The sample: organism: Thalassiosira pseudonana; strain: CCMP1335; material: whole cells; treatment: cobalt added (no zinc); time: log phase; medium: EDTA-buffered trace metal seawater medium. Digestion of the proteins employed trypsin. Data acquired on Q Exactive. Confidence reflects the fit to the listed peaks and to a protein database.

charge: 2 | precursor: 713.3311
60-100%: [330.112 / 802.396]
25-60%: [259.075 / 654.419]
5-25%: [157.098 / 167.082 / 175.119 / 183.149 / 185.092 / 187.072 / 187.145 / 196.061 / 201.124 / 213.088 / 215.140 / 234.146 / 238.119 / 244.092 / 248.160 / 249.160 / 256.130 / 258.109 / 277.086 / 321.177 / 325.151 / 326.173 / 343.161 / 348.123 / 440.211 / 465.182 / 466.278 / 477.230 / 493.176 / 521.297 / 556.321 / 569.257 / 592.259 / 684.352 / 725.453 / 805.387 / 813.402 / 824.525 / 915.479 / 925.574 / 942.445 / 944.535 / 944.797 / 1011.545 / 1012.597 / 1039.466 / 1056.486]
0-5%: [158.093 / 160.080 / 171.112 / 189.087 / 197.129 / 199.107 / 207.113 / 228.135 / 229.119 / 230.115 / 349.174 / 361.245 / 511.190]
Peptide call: EM(ox)AYIPLDQDSK
Confidence: very strong
Other contenders: -
Modified residues: oxidation on M2
Precursor mass error: -1.2 ppm
Share of listed intensity explained: 40%
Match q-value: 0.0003
Order not shown by the fragments: E1-M2, P6-L7, S11-K12
Matched peaks: b2-CH4SO+ at 213.09, y2+ at 234.15, b2-H2O+ at 259.08, b2+ at 277.09, int. PLD at 326.17, b3-H2O+ at 330.11, b3+ at 348.12, y3+ at 349.17, y4+ at 477.23, b4-H2O+ at 493.18, b4+ at 511.19, int. PLDQD at 569.26, y5+ at 592.26, y7+ at 802.40, y8+ at 915.48
Probably mixed in: ASPSASTVAPPVLTK/2 at m/z 713.40, with y2+ at 248.16, b3+ at 256.13, b4+ at 343.16, y3+ at 361.25, y6+ at 654.42, y7+ at 725.45, y8+ at 824.53, y9+ at 925.57